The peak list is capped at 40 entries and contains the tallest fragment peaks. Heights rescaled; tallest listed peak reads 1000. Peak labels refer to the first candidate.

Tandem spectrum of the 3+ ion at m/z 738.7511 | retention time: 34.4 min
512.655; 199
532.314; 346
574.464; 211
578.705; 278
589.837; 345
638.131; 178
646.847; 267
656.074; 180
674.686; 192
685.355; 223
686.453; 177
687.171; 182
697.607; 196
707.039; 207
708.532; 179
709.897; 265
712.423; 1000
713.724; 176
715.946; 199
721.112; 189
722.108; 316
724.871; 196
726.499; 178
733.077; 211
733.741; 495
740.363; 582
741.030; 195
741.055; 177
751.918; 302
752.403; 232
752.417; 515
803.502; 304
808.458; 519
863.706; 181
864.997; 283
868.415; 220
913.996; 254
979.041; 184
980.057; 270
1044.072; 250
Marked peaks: y10++ = 532.314; y12++ = 646.847; b6 = 712.423; precursor-NH3+++ = 733.077; y14++ = 751.918; y14++ isotope = 752.417; y8 = 803.502; y15++ = 808.458; y16++ = 864.997; y18++ = 979.041
Assignment: KEEVLLPLDNPYGKITGTVK - fairly high, 90%
Monoisotopic mass: 2213.2307 Da; Precursor mass error: +0.3 ppm; Matched intensity: 36%; Cleavages seen: 7 of 19; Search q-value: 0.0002; From protein: Uricase (Uox, P25688); Residues: 277-296; Organism: Mus musculus; Neutral mass: 2213.231 Da; Residues the ladder does not order: K1-E2, E3-V4, P7-L8, D9-N10, P11-Y12, G13-K20

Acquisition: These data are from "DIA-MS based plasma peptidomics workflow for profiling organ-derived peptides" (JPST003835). Species sampled: Mus musculus. Recorded for this sample: material: liver; extract: endogenous peptide extract. Enzyme: none (no digestion step). Mass spectrometer: timsTOF HT.